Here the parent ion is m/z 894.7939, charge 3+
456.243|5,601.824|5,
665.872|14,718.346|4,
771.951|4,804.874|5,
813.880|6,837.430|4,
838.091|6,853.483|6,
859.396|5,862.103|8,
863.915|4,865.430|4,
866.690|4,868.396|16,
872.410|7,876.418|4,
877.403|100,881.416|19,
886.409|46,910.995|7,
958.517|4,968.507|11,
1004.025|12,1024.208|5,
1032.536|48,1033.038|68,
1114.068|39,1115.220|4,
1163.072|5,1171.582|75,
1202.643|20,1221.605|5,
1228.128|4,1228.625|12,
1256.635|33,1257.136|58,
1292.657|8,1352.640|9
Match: VAGLDYGADDYIVKPFDIEELLAR
Confidence: 99%
Close rivals: none
Elemental formula: C123H188N28O39
Intensity explained: 63%
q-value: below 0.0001
From protein: Response regulator ArlR (arlR, P0C000)
Protein positions: 88-111
Taxon: Staphylococcus aureus
Neutral mass: 2681.360 Da
Order not fixed by the main ion series: V1-A2, I12-V13, P15-F16, D17-R24
Matched peaks:
y8: 958.517
y10: 1202.643
y10²⁺: 601.824
y11²⁺: 665.872
y13²⁺: 771.951
y14²⁺: 853.483
y15²⁺: 910.995
y16²⁺: 968.507
y17²⁺: 1004.025
y18²⁺: 1032.536
y19²⁺: 1114.068
y20²⁺: 1171.582
y21²⁺: 1228.128
y22²⁺: 1256.635
y22³⁺: 838.091
b5: 456.243
b13: 1352.640
y20-NH3²⁺: 1163.072
y18²⁺ 13C: 1033.038
y21²⁺ 13C: 1228.625
y22²⁺ 13C: 1257.136

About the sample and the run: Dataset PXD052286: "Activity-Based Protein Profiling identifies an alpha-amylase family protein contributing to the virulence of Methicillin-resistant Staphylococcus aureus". Biological source: Staphylococcus aureus. Activity-based protein profiling was used to find active retaining glycosidases in methicillin-resistant Staphylococcus aureus as possible drug targets. Live USA300 JE2 cells were labelled with a cocktail of three biotinylated glycosidase probes or with DMSO vehicle, in three biological replicates, and the probe-bound proteins were enriched on streptavidin and identified by LC-MS/MS. Candidate enzymes were then tested by CRISPRi silencing for growth, biofilm formation and virulence. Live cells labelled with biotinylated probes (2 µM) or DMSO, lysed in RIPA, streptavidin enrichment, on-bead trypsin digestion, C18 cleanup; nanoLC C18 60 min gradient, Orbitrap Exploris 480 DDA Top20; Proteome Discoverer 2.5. Sample conditions: strain: USA300 JE2; material: cells; medium: tryptic soy agar with 100 mM MgCl2; time: 24 h growth; extract: streptavidin enrichment of probe-labelled proteins. The digestion used trypsin. Fragmentation: CID.